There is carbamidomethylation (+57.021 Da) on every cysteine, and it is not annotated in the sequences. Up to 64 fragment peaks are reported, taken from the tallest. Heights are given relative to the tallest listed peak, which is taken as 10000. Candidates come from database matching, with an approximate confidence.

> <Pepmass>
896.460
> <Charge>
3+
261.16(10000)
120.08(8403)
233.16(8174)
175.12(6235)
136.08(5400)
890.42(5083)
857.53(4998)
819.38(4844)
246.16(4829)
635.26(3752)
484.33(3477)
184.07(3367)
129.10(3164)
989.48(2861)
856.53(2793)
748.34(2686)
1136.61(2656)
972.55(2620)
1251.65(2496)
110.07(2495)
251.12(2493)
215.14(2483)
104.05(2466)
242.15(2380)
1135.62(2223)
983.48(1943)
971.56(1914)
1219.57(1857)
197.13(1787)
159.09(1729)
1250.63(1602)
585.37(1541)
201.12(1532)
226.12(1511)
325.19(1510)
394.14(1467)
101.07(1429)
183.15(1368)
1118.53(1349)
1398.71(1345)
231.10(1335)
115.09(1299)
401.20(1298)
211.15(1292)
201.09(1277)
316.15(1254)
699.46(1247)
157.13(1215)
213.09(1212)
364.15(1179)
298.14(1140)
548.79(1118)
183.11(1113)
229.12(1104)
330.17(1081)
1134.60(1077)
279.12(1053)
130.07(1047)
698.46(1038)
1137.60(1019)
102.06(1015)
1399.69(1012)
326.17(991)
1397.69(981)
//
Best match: VTDLAQNSATILQLTEVAALCNDAR
Estimated confidence: probable, 90%
Modified residues: only the fixed ones; Formula: C112H191N33O41S; Intensity explained: 30%; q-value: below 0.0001; From protein: Calcium-transporting ATPase (nca-1, Q1K909); Organism: Neurospora crassa; Residues the ladder does not order: V1-T2, L4-L14, C21-D23
Marked peaks: 101.07 imm(Q), 102.06 imm(E), 175.12 y1, 183.11 b2-H2O, 201.12 b2, 242.15 int VAA, 246.16 y2, 298.14 b3-H2O, 316.15 b3, 330.17 int TDL, 635.26 y5, 748.34 y6, 819.38 y7, 890.42 y8, 983.48 b10-H2O, 989.48 y9, 1118.53 y10, 1219.57 y11

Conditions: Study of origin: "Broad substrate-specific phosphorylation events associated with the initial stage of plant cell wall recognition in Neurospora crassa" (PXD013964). Organism(s): Neurospora crassa. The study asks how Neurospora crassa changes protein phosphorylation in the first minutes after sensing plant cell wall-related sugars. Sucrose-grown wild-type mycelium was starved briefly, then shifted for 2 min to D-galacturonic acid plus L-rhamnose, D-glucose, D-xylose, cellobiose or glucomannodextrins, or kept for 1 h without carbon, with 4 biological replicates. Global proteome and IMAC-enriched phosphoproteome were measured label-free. Experimental condition: strain: FGSC 2489; genotype: wild type; medium: Vogel's salts, pre-grown on 2% sucrose; treatment: D-galacturonic acid + L-rhamnose; dose: 1 mM each; time: 2 minute. Proteins were digested with trypsin. Acquired on Q Exactive.